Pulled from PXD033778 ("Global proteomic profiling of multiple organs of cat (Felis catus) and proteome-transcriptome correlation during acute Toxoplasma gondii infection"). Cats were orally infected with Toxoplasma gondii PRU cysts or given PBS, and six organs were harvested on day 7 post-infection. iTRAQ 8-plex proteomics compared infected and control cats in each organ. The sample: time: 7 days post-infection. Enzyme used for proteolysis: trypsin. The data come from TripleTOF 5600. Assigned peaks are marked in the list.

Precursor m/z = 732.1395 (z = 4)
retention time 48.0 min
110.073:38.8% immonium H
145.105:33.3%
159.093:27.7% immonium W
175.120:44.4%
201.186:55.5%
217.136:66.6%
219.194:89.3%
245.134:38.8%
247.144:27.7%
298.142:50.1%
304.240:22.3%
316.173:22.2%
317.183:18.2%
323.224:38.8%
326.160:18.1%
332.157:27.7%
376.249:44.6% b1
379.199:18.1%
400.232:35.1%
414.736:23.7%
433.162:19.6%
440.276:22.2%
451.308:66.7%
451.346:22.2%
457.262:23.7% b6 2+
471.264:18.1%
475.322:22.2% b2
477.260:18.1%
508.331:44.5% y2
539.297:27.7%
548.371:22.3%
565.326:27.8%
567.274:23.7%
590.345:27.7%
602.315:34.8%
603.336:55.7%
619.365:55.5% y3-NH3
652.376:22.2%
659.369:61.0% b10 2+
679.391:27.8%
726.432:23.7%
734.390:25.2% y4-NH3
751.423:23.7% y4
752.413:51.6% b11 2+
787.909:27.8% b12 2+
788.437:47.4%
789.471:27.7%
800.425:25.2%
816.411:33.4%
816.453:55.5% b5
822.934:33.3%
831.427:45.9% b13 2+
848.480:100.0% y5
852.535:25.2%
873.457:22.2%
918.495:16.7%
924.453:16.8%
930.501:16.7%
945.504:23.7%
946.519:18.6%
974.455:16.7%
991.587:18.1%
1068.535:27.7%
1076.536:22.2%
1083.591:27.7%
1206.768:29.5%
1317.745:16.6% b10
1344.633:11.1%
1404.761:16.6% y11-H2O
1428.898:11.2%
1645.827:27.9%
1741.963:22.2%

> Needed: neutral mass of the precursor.
The value is 2924.529 Da, the product of (m/z − 1.00728) and 4.

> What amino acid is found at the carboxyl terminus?
Lysine, i.e. K.

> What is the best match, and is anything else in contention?
[iTRAQ8plex]-AVFGHPFSLGWASPFATPDQGK[iTRAQ8plex]
Match confidence: 99%
Close rivals: nothing close

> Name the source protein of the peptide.
Palmitoyltransferase (ZDHHC3, A0ABI8ARG3), residues 304 to 325.

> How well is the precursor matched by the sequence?
Taking 732.1431 as the calculated m/z, the error equals -5.0 ppm.

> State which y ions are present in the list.
y2, y4 and y5.

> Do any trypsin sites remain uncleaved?
Count: 0.